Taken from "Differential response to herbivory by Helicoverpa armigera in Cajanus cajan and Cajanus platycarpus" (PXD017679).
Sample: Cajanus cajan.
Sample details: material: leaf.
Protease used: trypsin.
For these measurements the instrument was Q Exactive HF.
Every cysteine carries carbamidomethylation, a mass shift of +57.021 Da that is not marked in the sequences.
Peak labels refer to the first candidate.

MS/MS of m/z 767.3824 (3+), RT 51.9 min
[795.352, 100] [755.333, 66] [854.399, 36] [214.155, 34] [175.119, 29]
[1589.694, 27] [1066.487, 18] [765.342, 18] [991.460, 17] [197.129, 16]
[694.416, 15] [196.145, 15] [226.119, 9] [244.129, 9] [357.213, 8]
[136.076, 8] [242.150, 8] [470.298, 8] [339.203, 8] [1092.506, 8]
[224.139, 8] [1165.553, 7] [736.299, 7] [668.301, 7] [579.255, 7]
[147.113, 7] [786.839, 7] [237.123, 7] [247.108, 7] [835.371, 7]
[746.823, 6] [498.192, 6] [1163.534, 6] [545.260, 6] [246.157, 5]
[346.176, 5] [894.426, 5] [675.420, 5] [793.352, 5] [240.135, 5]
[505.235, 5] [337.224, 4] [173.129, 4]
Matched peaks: y1 at 175.119, y4 at 505.235, y5 at 668.301, y6 at 755.333, y7 at 854.399, y8 at 991.460, y9 at 1092.506, y13++ at 746.823, y14 at 1589.694, y14++ at 795.352, b2 at 242.150, y14-NH3++ at 786.839, b2-H2O at 224.139, b3-H2O at 337.224, b6-NH3 at 694.416, a2 at 214.155, int. DK at 244.129, int. LDK at 357.213, int. ILDK at 470.298, int. PGNND at 498.192, imm(Y) at 136.076
Likeliest peptide: QILDKIPGNNDTHVSYSQDR (confident)
Formula: C97H154N30O35 | Precursor mass error: +2.6 ppm | Explained intensity: 70% | Taxon: Cajanus cajan | Observed mass: 2299.125 Da